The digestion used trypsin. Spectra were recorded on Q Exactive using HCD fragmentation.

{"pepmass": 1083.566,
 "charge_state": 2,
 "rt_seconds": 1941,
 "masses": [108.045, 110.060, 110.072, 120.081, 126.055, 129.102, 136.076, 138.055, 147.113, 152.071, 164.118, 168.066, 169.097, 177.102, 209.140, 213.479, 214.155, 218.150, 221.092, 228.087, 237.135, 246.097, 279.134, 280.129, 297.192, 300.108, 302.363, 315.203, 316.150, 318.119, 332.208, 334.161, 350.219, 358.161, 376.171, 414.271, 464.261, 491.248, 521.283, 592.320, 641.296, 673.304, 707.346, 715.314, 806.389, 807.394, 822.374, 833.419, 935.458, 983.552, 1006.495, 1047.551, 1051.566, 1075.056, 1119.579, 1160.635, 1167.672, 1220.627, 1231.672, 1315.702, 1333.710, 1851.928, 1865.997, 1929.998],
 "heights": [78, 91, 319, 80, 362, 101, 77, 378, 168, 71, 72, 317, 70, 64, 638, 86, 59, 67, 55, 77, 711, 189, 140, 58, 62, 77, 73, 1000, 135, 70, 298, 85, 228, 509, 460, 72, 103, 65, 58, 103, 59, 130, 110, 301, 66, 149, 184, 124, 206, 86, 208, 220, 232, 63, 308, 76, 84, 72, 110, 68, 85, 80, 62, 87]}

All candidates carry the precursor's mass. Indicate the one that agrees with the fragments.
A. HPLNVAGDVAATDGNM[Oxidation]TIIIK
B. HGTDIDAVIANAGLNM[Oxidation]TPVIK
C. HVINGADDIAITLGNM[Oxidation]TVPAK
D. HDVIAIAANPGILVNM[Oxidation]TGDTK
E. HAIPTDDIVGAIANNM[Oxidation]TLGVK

Answer: C
How many b and y ions does each candidate match? 1 for A, 1 for B, 22 for C, 1 for D and 1 for E.

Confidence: very strong, 99%
Peak assignments:
m/z 315.203: y3
m/z 237.135: b2
m/z 209.140: a2
m/z 110.072: imm H
m/z 1119.579: b11
m/z 332.208: b3-H2O
m/z 1051.566: p-CH4SO²⁺
m/z 350.219: b3
m/z 1047.551: y10
m/z 1006.495: b10
m/z 935.458: b9
m/z 822.374: b8
m/z 147.113: y1
m/z 833.419: y8
m/z 1231.672: y12
m/z 707.346: b7
m/z 592.320: b6
m/z 464.261: b4
m/z 129.102: y1-H2O
m/z 1929.998: y19
m/z 983.552: y10-CH4SO
m/z 1333.710: b13
m/z 1167.672: y12-CH4SO
m/z 1851.928: b18
m/z 1160.635: y11
m/z 1220.627: b12
m/z 414.271: y4
m/z 169.097: int PA
m/z 1315.702: b13-H2O
m/z 218.150: y2
m/z 1075.056: p-NH3²⁺
m/z 297.192: y3-H2O
m/z 1865.997: y19-CH4SO
m/z 521.283: b5